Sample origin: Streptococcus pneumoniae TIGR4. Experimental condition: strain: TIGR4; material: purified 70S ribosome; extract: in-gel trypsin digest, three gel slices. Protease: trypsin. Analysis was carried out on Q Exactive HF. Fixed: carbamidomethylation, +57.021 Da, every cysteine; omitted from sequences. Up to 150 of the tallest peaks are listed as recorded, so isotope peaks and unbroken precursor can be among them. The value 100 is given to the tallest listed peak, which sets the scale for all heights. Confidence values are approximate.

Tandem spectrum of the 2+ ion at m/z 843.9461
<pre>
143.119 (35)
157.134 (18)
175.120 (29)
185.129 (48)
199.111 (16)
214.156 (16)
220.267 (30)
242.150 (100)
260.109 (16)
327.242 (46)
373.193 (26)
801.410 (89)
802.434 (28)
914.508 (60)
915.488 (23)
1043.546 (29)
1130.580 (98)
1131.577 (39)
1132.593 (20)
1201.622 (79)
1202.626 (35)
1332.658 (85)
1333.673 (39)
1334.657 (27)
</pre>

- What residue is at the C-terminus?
  Arginine, written R.

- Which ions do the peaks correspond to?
  175.120: y_1 +R
801.410: y_8
914.508: y_9 +L
1043.546: y_10 +E
1130.580: y_11 +S
1201.622: y_12 +A
1332.658: y_13 +M
185.129: b_2 +LA
242.150: b_3 +G
157.134: a_2
214.156: a_3
373.193: AGIM internal
1131.577: y_11 13C
1202.626: y_12 13C

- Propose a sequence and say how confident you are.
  {"LAGIMASELGENAALAR": "99%"}

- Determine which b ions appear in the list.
  b2 and b3.